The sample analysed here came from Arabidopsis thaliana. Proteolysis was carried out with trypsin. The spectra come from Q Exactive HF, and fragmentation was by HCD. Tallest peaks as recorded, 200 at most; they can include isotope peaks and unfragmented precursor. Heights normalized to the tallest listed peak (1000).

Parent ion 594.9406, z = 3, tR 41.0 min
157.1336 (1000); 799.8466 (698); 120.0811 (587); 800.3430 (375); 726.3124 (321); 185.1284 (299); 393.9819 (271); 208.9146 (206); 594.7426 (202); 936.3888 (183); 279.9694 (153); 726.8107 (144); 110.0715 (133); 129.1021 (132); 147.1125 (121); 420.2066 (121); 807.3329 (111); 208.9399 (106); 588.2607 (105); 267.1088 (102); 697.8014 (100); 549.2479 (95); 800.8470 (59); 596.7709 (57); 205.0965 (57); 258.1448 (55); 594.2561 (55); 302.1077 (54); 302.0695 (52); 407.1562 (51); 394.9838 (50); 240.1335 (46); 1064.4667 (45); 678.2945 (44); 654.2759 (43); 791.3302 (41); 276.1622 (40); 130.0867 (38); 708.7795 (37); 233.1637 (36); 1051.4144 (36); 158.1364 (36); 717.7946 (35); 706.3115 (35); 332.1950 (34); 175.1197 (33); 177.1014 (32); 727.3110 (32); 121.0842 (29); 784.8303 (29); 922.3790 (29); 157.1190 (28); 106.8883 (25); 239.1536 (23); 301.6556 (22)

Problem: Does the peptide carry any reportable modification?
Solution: Nope.

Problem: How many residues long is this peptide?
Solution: 16 residues in total.

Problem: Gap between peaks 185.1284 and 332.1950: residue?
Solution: The gap comes to 147.0666. The residue that fits is phenylalanine (F), residue mass 147.0684.

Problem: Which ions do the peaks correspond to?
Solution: 147.1125 is y1+ | 420.2066 is y4+ | 549.2479 is y5+ | 678.2945 is y6+ | 807.3329 is y7+ | 936.3888 is y8+ | 1064.4667 is y9+ | 596.7709 is y10++ | 654.2759 is y11++ | 697.8014 is y12++ | 726.3124 is y13++ | 799.8466 is y14++ | 185.1284 is b2+ | 332.1950 is b3+ | 129.1021 is y1-H2O+ | 130.0867 is y1-NH3+ | 258.1448 is y2-H2O+ | 588.2607 is y10-NH3++ | 717.7946 is y13-NH3++ | 791.3302 is y14-NH3++ | 157.1336 is a2+ | 177.1014 is FG-CO internal | 205.0965 is FG internal | 407.1562 is FGSD internal | 120.0811 is Imm-F | 121.0842 is Imm-F isotope | 158.1364 is a2+ isotope | 726.8107 is y13++ isotope | 727.3110 is y13++ 2nd isotope | 800.3430 is y14++ isotope | 800.8470 is y14++ 2nd isotope

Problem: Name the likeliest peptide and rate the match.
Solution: ALFGSDQKEEEEGSEK
Certainty: very high

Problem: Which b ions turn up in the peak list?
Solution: b2 and b3.

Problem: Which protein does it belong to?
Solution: Zinc finger CCCH domain-containing protein 67 (At5g63260, Q5RJC5), residues 77 to 92; the same sequence is also encoded elsewhere (other genes: 2).